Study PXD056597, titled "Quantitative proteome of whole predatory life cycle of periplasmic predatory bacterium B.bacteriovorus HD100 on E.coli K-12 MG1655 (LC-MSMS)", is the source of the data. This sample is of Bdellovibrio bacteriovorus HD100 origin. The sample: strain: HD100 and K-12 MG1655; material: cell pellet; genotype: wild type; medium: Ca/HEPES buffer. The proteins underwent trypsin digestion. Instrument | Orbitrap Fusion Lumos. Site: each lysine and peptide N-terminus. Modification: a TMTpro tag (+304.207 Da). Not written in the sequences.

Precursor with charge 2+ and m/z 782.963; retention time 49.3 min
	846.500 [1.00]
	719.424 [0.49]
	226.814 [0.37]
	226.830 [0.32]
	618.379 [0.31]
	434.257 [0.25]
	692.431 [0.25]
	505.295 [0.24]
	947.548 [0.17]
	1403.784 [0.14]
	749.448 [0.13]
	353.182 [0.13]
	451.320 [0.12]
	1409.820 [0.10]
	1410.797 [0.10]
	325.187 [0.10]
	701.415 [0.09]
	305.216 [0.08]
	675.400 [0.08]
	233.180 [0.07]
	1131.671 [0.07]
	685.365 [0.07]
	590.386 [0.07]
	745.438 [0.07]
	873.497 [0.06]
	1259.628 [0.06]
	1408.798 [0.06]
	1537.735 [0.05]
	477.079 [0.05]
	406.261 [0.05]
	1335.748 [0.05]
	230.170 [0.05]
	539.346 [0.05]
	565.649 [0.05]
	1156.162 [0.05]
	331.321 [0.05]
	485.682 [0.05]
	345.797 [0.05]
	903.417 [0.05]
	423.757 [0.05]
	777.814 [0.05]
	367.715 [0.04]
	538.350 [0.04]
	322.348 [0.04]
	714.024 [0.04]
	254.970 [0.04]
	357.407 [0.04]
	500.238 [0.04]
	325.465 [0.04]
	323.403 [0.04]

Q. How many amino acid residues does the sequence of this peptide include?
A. 10 residues.

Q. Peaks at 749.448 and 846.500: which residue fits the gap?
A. Between the peaks lies a gap of 97.052, matching proline (P), for which the residue mass is 97.053.

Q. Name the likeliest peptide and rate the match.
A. EALTPGPGSK, high, 99%

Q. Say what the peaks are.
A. 451.32 y1; 538.35 y2; 692.43 y4; 749.45 y5; 846.50 y6; 423.76 y6^2; 947.55 y7; 1131.67 y9; 434.26 b1; 505.30 b2; 618.38 b3; 719.42 b4; 873.50 b6; 675.40 y4-NH3; 701.42 b4-H2O; 406.26 a1; 590.39 a3; 353.18 int(TPGP); 305.22 cleaved tag

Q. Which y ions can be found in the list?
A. y1, y2, y4, y5, y6, y7 and y9.

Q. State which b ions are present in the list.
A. b1, b2, b3, b4 and b6.

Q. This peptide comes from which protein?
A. Uncharacterized protein (Bd3026, Q6MIW9), residues 1201 to 1210.